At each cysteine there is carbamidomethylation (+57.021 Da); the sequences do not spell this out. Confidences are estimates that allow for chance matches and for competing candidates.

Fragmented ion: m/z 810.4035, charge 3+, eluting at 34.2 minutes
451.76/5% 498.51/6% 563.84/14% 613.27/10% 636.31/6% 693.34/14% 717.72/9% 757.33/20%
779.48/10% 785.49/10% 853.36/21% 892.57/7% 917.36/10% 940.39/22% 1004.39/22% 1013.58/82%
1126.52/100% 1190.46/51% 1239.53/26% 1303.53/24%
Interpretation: AYLKPVLGGNIIDASCGSGM[+15.9949]FSR
Conf.: probable, 90%
PTMs: oxidation on M20; Elemental formula: C105H169N29O33S2; Error: +0.3 ppm; Share of listed intensity explained: 68%; Cleavages seen: 8 of 22
Interpreted peaks: 613.27 -> y5, 757.33 -> y7, 917.36 -> y8, 1004.39 -> y9, 1190.46 -> y11, 1303.53 -> y12, 785.49 -> b7, 1013.58 -> b10, 563.84 -> b11^2+, 636.31 -> y6-64, 853.36 -> y8-64, 940.39 -> y9-64, 1239.53 -> y12-64

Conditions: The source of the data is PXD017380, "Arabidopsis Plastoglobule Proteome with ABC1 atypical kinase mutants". Organism: Arabidopsis thaliana. Sample conditions: strain: Col-0; time: 2.5 weeks growth; medium: soil, 16 hour photoperiod. Proteins were digested with trypsin. The mass spectrometer used for acquisition was Q Exactive.